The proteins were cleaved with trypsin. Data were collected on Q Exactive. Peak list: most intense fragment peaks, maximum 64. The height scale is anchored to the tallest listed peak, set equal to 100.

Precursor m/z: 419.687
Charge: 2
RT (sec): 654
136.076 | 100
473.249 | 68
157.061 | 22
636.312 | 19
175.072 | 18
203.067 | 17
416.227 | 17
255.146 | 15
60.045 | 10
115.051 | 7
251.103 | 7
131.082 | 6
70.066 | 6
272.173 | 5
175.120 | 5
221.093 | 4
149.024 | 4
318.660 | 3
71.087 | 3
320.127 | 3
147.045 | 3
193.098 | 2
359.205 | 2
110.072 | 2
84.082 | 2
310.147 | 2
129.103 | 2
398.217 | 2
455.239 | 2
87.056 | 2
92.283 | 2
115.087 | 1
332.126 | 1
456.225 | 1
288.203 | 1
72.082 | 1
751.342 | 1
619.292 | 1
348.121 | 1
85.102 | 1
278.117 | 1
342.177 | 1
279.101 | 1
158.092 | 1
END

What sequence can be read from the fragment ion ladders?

Precursor m/z 419.687 at 2+ works out to 837.359 Da neutral mass.

y ions in order from the C-terminus, measured from water plus a proton (19.018):
y1 175.120: +156.102 = R
y2 272.173: +97.053 = P
y3 359.205: +87.032 = S
y4 416.227: +57.022 = G
y5 473.249: +57.022 = G
y6 636.312: +163.063 = Y
y7 751.342: +115.030 = D
Gap between the last y ion and the whole peptide (MH+): 87.02 = S

Matched to SDYGGSPR, 837.362 Da calc.

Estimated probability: 99%
Ion assignments: 60.05 a(1), 70.07 imm. P, 87.06 int. GG-CO, 115.05 int. GG, 136.08 imm. Y, 158.09 y(1)-NH3, 175.07 a(2), 175.12 y(1), 193.10 int. YG-CO, 203.07 b(2), 221.09 int. YG, 251.10 int. DY-CO, 255.15 y(2)-NH3, 272.17 y(2), 278.12 int. YGG, 279.10 int. DY, 310.15 y(6)-NH3²⁺, 318.66 y(6)²⁺, 342.18 y(3)-NH3, 348.12 b(3)-H2O, 359.21 y(3), 398.22 y(4)-H2O, 416.23 y(4), 455.24 y(5)-H2O, 456.23 y(5)-NH3, 473.25 y(5), 619.29 y(6)-NH3, 636.31 y(6), 751.34 y(7)